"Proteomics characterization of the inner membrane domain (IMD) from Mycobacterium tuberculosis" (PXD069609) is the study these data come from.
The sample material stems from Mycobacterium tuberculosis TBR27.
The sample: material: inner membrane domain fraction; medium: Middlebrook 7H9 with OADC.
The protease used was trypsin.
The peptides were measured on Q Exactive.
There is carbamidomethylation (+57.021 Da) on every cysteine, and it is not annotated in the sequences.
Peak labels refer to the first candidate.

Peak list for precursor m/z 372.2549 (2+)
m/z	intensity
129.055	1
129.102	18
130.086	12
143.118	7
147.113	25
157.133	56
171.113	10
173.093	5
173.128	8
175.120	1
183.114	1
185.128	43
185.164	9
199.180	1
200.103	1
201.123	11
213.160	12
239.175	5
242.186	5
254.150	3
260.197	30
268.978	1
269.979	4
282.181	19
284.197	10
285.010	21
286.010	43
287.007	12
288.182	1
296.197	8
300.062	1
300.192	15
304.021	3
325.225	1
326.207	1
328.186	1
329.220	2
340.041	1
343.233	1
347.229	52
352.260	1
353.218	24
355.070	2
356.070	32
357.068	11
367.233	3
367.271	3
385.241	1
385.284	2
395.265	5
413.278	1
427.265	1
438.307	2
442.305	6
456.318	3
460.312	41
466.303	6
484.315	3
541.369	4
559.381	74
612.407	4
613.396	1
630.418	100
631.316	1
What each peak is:
147.113: y1 +K
260.197: y2 +L
347.229: y3 +S
460.312: y4 +L
559.381: y5 +V
630.418: y6 +A
185.128: b2 +IA
284.197: b3 +V
484.315: b5 +LS
129.102: y1-H2O
130.086: y1-NH3
242.186: y2-H2O
329.220: y3-H2O
442.305: y4-H2O
541.369: y5-H2O
612.407: y6-H2O
613.396: y6-NH3
466.303: b5-H2O
157.133: a2
456.318: a5
143.118: internal-AV-CO
171.113: internal-AV
173.128: internal-LS-CO
183.114: internal-LS-H2O
185.164: internal-VL-CO
201.123: internal-LS
213.160: internal-VL
282.181: internal-VLS-H2O
300.192: internal-VLS
413.278: internal-VLSL
Call: IAVLSLK
Posterior probability: 0.99
Modifications: none
Molecular formula: C35H66N8O9
Explained intensity: 74%
Cleavages seen: 6 of 6